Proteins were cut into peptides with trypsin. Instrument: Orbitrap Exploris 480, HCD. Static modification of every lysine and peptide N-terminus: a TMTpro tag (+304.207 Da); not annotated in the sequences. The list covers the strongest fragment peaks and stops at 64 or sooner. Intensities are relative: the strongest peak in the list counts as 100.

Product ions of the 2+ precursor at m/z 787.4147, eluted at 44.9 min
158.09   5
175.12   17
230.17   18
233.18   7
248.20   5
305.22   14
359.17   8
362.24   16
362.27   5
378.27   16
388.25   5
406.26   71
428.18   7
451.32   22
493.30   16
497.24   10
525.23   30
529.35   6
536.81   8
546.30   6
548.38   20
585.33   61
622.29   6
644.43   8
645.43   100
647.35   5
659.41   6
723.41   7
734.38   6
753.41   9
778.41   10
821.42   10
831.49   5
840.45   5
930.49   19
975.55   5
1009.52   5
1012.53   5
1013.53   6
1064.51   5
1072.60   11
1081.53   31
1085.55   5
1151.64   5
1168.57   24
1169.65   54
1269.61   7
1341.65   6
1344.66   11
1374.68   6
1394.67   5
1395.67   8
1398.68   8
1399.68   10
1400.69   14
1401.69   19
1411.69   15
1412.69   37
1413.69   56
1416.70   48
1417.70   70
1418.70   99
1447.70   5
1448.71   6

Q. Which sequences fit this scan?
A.
1. TSPYSSTGLGGSR 0.99

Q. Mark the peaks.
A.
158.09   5 [y1-NH3]
175.12   17 [y1]
230.17   18 [unassigned]
233.18   7 [unassigned]
248.20   5 [unassigned]
305.22   14 [tag ion]
359.17   8 [y4-NH3]
362.24   16 [unassigned]
362.27   5 [unassigned]
378.27   16 [a1]
388.25   5 [unassigned]
406.26   71 [b1]
428.18   7 [unassigned]
451.32   22 [unassigned]
493.30   16 [b2]
497.24   10 [unassigned]
525.23   30 [unassigned]
529.35   6 [unassigned]
536.81   8 [unassigned]
546.30   6 [y6]
548.38   20 [unassigned]
585.33   61 [unassigned]
622.29   6 [unassigned]
644.43   8 [unassigned]
645.43   100 [unassigned]
647.35   5 [y7]
659.41   6 [unassigned]
723.41   7 [unassigned]
734.38   6 [y8]
753.41   9 [b4]
778.41   10 [parent-H2O(2+)]
821.42   10 [y9]
831.49   5 [unassigned]
840.45   5 [b5]
930.49   19 [unassigned]
975.55   5 [unassigned]
1009.52   5 [unassigned]
1012.53   5 [unassigned]
1013.53   6 [unassigned]
1064.51   5 [y11-NH3]
1072.60   11 [unassigned]
1081.53   31 [y11]
1085.55   5 [b8]
1151.64   5 [unassigned]
1168.57   24 [y12]
1169.65   54 [unassigned]
1269.61   7 [unassigned]
1341.65   6 [unassigned]
1344.66   11 [unassigned]
1374.68   6 [unassigned]
1394.67   5 [unassigned]
1395.67   8 [unassigned]
1398.68   8 [unassigned]
1399.68   10 [unassigned]
1400.69   14 [unassigned]
1401.69   19 [unassigned]
1411.69   15 [unassigned]
1412.69   37 [unassigned]
1413.69   56 [unassigned]
1416.70   48 [unassigned]
1417.70   70 [unassigned]
1418.70   99 [unassigned]
1447.70   5 [unassigned]
1448.71   6 [unassigned]
Probably co-isolated: TPPGSGEPPK/2 at m/z 787.96, with y1 (451.32); y2 (548.38); y3 (645.43); y5 (831.49); b7 (930.49); y7 (975.55); y8 (1072.60); y9 (1169.65)